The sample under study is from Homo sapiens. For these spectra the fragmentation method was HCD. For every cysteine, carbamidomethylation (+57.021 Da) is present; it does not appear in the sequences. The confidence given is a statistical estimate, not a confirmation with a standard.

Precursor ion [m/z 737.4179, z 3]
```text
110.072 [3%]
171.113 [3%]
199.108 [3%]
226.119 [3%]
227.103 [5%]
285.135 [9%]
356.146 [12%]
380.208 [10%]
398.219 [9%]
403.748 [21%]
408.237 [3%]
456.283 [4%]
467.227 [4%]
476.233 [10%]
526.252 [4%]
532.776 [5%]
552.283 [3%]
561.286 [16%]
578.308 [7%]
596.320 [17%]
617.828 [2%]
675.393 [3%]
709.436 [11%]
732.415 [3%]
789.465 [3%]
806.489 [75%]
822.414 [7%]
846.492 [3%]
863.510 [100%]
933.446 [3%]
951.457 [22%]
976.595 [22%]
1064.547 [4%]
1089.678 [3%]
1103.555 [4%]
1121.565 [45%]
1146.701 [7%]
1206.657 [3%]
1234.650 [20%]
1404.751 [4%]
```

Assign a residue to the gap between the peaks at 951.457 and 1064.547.
The residue mass of leucine or isoleucine (L/I) is 113.084, which matches the gap of 113.090.

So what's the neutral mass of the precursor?
It is 2209.232 Da, since (m/z − 1.00728) × 3 gives that value.

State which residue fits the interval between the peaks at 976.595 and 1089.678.
The spacing comes out at 113.083. That corresponds to leucine or isoleucine (L/I), residue mass 113.084.

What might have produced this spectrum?
1) HFLPTPEELGLLGPPRPQVL [99%]

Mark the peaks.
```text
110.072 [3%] immonium H
171.113 [3%] int(LG)
199.108 [3%] int(PT)
226.119 [3%] int(PQ)
227.103 [5%] int(PE)
285.135 [9%] b2
356.146 [12%] int(PEE)
380.208 [10%] b3-H2O
398.219 [9%] b3
403.748 [21%] y7(2+)
408.237 [3%] int(GPPR)
456.283 [4%] y4
467.227 [4%] b8-H2O(2+)
476.233 [10%] b8(2+)
526.252 [4%] int(PEELG)
532.776 [5%] b9(2+)
552.283 [3%] b10-H2O(2+)
561.286 [16%] b10(2+)
578.308 [7%] b5-H2O
596.320 [17%] b5
617.828 [2%] b11(2+)
675.393 [3%] int(PPRPQV)
709.436 [11%] y6
732.415 [3%] ?
789.465 [3%] y7-NH3
806.489 [75%] y7
822.414 [7%] b7
846.492 [3%] y8-NH3
863.510 [100%] y8
933.446 [3%] b8-H2O
951.457 [22%] b8
976.595 [22%] y9
1064.547 [4%] b9
1089.678 [3%] y10
1103.555 [4%] b10-H2O
1121.565 [45%] b10
1146.701 [7%] y11
1206.657 [3%] a11
1234.650 [20%] b11
1404.751 [4%] b13
```

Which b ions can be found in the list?
b2, b3, b5, b7, b8, b9, b10, b11 and b13.

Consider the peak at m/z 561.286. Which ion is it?
The peak at m/z 561.286 belongs to b10(2+), i.e. the first 10 residues (HFLPTPEELG), charge 2+.